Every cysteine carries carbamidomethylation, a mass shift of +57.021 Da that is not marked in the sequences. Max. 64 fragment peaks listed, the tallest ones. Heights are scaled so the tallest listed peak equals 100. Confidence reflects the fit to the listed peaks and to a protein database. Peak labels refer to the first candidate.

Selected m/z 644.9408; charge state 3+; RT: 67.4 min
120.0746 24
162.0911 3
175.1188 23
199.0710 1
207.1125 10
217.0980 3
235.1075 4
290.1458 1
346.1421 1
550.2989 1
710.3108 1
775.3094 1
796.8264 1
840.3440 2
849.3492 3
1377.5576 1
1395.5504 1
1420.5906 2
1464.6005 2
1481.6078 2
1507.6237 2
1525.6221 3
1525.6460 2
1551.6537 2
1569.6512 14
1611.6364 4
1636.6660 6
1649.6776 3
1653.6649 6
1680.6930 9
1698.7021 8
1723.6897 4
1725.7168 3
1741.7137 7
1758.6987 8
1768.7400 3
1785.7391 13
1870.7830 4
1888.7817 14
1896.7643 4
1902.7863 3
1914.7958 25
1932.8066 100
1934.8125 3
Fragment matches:
mz,ion
175.12,y1
290.15,y2
550.30,y4
1698.70,y14
1785.74,y15
235.11,b2
1758.70,b15
1680.69,y14-H2O
217.10,b2-H2O
207.11,a2
1932.81,precursor
Possible sequences:
- FSESTTVFTGQCFIDR with a calcium ion in place of two protons (+37.947 Da); the site is not settled (tentative, 40%)

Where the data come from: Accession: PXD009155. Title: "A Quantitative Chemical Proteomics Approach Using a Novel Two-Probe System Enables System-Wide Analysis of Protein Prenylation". Species in the dataset: Homo sapiens and Mus musculus. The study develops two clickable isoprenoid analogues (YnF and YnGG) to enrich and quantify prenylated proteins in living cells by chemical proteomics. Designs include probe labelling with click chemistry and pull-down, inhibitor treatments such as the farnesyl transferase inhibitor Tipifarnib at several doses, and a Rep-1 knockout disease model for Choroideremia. Peptides were produced with trypsin as the protease. Mass spectrometer used: Q Exactive.